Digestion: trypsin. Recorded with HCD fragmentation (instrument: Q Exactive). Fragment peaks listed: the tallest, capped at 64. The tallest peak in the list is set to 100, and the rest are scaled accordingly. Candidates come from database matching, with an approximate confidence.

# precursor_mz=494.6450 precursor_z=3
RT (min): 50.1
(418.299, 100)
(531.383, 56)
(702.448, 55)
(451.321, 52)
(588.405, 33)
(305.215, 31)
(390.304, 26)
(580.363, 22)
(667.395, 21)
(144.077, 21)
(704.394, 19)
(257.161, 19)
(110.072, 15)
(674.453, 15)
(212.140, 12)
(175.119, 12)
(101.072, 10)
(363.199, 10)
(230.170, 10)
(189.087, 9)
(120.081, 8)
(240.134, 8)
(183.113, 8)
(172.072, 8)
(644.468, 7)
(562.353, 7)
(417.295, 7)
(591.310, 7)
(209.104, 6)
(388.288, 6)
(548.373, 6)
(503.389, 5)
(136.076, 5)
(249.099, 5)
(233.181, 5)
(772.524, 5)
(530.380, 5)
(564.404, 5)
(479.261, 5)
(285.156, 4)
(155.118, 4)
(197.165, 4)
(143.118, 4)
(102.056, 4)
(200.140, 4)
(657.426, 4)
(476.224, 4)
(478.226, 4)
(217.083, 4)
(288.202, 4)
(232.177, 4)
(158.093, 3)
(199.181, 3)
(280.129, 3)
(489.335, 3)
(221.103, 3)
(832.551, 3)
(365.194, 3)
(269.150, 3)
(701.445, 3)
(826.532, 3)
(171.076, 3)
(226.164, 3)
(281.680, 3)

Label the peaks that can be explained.
451.321  y1 +K(tmtpro)
226.164  y1²⁺
580.363  y2 +E
667.395  y3 +S
418.299  b1 +(tmtpro)-L
531.383  b2 +I
588.405  b3 +G
702.448  b4 +N
562.353  y2-H2O
281.680  y2-H2O²⁺
390.304  a1
503.389  a2
674.453  a4
144.077  int(GN-CO)
172.072  int(GN)
189.087  int(SE-CO)
217.083  int(SE)
285.156  int(IGN)
102.056  Imm-E
305.215  tag ion

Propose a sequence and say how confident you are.
(tmtpro)-LIGNLSEK(tmtpro) (confident, 99%)

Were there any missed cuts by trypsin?
The peptide contains none.

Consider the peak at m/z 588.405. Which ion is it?
Peak m/z 588.405 -> b3: the first 3 residues (LIG), charge 1+.

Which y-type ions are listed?
y1, y2 and y3.